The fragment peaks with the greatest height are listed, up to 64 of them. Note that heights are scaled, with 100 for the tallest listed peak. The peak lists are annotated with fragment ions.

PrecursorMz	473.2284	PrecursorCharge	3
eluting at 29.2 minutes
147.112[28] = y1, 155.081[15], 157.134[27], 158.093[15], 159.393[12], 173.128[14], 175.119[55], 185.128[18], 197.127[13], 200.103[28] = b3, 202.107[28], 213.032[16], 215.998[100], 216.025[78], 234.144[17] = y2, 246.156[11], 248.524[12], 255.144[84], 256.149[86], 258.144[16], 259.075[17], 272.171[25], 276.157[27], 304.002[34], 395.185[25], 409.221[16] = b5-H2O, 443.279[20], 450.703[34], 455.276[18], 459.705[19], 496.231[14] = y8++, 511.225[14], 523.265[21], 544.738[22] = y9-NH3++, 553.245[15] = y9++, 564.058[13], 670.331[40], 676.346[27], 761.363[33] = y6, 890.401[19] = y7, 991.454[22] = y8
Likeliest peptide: GAALNTENEFHSK, 99%
Mods: none
Formula: C60H92N18O22
Calculated mass: 1416.6634 Da
Precursor error: +0.0 ppm
Share of listed intensity explained: 19%
Bond coverage: 7 of 12
From protein: Ras-related protein Rab-34 (rab34a, Q5XJS4)
Protein positions: 23-35
Taxon: Danio rerio
Precursor neutral mass: 1416.663 Da
Order not fixed by the main ion series: G1-A3, N8-H11

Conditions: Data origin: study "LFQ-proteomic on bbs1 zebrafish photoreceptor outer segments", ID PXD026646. In terms of species, the sample is from Danio rerio. Recorded for this sample: material: photoreceptor outer segments (retina); genotype: bbs1 knockout; time: adult, 5 months; extract: sucrose gradient enriched outer segments. Proteins were digested with trypsin. The instrument in this experiment was Q Exactive HF; ions were fragmented by HCD.